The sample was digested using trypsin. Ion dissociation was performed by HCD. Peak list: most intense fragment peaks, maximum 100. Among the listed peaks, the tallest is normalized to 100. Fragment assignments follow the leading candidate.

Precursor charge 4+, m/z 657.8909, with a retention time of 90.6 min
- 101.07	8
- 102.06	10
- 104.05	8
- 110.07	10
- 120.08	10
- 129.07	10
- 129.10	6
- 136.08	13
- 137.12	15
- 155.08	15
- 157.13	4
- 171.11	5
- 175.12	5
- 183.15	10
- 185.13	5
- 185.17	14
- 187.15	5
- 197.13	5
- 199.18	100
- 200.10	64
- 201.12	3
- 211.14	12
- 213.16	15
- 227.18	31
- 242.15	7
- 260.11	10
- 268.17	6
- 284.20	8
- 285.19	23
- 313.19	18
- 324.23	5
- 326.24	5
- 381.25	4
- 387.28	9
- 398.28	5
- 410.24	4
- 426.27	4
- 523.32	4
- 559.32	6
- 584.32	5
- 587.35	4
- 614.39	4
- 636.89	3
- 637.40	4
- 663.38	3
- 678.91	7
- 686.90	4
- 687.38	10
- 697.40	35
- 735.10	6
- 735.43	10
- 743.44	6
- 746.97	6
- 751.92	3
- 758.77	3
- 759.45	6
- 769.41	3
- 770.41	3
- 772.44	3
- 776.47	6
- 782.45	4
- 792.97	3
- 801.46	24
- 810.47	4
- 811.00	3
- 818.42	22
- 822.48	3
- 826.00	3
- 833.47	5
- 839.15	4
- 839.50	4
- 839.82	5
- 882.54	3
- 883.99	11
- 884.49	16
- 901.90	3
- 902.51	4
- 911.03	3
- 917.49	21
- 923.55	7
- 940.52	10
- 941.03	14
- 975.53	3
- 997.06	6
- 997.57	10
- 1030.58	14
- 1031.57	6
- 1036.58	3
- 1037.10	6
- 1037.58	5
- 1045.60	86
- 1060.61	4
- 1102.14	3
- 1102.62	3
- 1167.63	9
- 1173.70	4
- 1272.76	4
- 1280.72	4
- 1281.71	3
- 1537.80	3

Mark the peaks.
y1 at 175.12; y3 at 387.28; y5 at 559.32; y6 at 687.38; y7 at 818.42; y8 at 917.49; y9 at 1030.58; y10 at 1167.63; y10++ at 584.32; y11 at 1280.72; y13 at 1537.80; y13++ at 769.41; y14++ at 833.47; y15++ at 883.99; y16++ at 940.52; y17++ at 997.06; y18++ at 1045.60; y18+++ at 697.40; y19++ at 1102.14; y19+++ at 735.10; y20+++ at 758.77; y21+++ at 782.45; y22+++ at 801.46; y23+++ at 839.15; b2 at 227.18; b3 at 284.20; b5 at 426.27; y18-H2O++ at 1036.58; y18-NH3++ at 1037.10; a2 at 199.18; a5 at 398.28; internal GA at 129.07; internal AL-CO at 157.13; internal LG at 171.11; internal LP-CO at 183.15; internal AL at 185.13; internal LV-CO at 185.17; internal GAA at 200.10; internal LP at 211.14; internal LV at 213.16; internal QL at 242.15; internal MQ at 260.11; internal LGAA at 313.19; internal LPL at 324.23; Q immonium at 101.07; E immonium at 102.06; M immonium at 104.05; H immonium at 110.07; y19+++ 13C at 735.43; y15++ 13C at 884.49; y16++ 13C at 941.03; y17++ 13C at 997.57

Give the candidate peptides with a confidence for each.
LLGAALPLLTKEQLHLVMQGDVIR
Confidence: 99%
Also possible: -

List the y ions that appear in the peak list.
y1, y3, y5, y6, y7, y8, y9, y10, y11, y13, y14, y15, y16, y17, y18, y19, y20, y21, y22 and y23.

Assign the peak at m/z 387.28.
That peak, m/z 387.28, is y3: the last 3 residues (VIR), charge 1+.

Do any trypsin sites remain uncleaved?
Total missed: 1 (after K11).